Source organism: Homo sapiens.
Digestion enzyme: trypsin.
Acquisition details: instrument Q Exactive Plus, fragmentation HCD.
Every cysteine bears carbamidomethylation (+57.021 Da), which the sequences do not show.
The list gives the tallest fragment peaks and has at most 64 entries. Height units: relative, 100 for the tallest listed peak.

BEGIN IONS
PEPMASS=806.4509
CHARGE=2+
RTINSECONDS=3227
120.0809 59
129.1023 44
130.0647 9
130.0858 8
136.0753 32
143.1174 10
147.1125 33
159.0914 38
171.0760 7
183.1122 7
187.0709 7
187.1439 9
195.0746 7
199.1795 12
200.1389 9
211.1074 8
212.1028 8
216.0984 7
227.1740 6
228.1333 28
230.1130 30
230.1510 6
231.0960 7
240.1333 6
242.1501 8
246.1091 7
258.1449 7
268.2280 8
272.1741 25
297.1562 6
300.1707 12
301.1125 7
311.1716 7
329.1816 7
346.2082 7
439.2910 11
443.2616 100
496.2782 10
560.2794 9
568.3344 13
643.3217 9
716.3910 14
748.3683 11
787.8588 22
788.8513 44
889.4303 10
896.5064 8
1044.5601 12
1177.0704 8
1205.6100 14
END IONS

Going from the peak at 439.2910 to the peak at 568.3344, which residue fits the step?
The residue mass of glutamate (E) is 129.0426, which matches the gap of 129.0434.

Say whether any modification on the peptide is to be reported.
Yes - myristoylation on the N-terminus.

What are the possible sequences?
[+210.1984]-GNGESQLSSVPAQK
Estimated confidence: strong
Alternatives: none found

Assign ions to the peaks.
129.1023: y1-H2O | 130.0858: y1-NH3 | 147.1125: y1 | 258.1449: y2-NH3 | 268.2280: b1 | 297.1562: internal-PAQ | 301.1125: internal-NGE | 329.1816: y3-NH3 | 346.2082: y3 | 439.2910: b3 | 443.2616: y4 | 568.3344: b4 | 716.3910: y7 | 896.5064: b7 | 1044.5601: y10